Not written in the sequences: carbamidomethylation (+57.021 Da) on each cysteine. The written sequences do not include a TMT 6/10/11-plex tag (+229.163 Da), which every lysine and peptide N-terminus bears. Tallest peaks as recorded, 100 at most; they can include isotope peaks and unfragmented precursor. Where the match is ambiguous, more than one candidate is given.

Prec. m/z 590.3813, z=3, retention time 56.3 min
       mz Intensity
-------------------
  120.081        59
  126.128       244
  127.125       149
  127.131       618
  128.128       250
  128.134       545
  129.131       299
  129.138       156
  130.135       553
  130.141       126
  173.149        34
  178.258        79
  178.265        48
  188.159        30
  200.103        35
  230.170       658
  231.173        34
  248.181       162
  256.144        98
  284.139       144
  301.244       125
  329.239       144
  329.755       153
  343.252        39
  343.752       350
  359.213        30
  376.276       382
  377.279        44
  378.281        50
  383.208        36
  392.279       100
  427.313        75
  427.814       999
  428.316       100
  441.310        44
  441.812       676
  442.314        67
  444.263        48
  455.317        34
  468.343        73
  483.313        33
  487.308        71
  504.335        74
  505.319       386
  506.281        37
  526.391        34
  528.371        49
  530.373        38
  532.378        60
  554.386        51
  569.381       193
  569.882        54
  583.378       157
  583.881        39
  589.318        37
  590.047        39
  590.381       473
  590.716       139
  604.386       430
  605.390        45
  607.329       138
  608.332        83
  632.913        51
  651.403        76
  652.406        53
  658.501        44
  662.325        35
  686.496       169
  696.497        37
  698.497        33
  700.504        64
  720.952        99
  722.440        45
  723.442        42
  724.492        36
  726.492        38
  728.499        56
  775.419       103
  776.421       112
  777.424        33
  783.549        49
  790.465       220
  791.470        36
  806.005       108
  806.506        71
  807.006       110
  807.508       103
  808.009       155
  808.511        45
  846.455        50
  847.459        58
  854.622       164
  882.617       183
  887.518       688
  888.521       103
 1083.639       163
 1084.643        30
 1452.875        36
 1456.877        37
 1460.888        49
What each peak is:
376.276	y1 +K
505.319	y2 +E
604.386	y3 +V
790.465	y4 +W
887.518	y5 +P
444.263	y5^2+
1083.639	y7 +PV
720.952	y8^2+ +K
329.239	b1 +V
686.496	b2 +K
343.752	b2^2+
783.549	b3 +P
392.279	b3^2+
882.617	b4 +V
441.812	b4^2+
583.378	b6^2+ +PW
632.913	b7^2+ +V
487.308	y2-18
301.244	a1
658.501	a2
854.622	a4
590.381	precursor^3+
256.144	int(PW-28)
284.139	int(PW)
383.208	int(VPW)
455.317	int(KP)
554.386	int(KPV)
230.170	cleaved tag
126.128	reporter ion
127.125	reporter ion
127.131	reporter ion
128.128	reporter ion
128.134	reporter ion
129.131	reporter ion
129.138	reporter ion
130.135	reporter ion
130.141	reporter ion
231.173	cleaved tag iso1
377.279	y1 iso1
442.314	b4^2+ iso1
583.881	b6^2+ iso1
590.716	precursor^3+ iso1
605.390	y3 iso1
791.470	y4 iso1
888.521	y5 iso1
1084.643	y7 iso1
Possible identities:
1. VKPVPWVEK - 0.99
Mods: only the fixed ones | Chemical formula: C77[13C]12H144N15[15N]3O18 | Bonds covered: 8 of 8 | Stretches of unproven order: none
Looks chimeric with: EFTPAAQAAFQK (3+), giving y2 504.335, b2 506.281, b3 607.329, y3 651.403, y4 722.440, b5 775.419, b6 846.455

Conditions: Sample organism: Cricetulus griseus. Experimental condition: tmt channels: CHO-K1-IgG cells, CHL-YN-IgG cells, lung tissue (triplicates); fraction: 23. The digestion used trypsin. These are HCD spectra acquired on Orbitrap Fusion Lumos.